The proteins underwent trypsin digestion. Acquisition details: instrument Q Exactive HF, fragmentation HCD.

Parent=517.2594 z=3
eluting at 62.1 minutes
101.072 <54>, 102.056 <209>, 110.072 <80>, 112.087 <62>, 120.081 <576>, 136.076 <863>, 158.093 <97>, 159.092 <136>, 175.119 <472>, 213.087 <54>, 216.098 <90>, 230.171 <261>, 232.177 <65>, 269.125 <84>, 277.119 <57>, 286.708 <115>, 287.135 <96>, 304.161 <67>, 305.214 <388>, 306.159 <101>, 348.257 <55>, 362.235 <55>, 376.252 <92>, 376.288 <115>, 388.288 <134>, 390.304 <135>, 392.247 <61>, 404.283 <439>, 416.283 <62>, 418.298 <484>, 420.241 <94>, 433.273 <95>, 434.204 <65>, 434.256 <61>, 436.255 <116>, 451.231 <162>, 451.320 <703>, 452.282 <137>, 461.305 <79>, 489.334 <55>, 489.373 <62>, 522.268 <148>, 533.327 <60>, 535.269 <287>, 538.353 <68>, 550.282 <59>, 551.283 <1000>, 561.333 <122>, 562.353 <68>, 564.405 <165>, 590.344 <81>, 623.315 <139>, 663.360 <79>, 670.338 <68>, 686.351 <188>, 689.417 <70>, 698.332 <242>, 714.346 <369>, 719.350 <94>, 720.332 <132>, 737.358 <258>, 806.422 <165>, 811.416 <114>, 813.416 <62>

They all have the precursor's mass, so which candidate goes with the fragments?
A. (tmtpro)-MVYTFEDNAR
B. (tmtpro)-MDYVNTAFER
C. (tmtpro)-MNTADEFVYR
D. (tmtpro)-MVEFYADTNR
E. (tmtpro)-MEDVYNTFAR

(tmtpro)-MDYVNTAFER, candidate B. Totals of matched b and y ions: 2 for A, 10 for B, 2 for C, 2 for D and 2 for E.

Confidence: confident, 99%
Annotated peaks:
551.283,b2+
136.076,imm(Y)
120.081,imm(F)
175.119,y1+
305.214,whole tag
714.346,b3+
737.358,y6+
102.056,imm(E)
686.351,a3+
451.231,y3+
522.268,y4+
623.315,y5+
720.332,y6-NH3+
436.255,b1+
158.093,y1-NH3+
287.135,y2-NH3+
719.350,y6-H2O+
216.098,NT internal
304.161,y2+
434.204,y3-NH3+
813.416,b4+
112.087,imm(R-NH3)
277.119,FE internal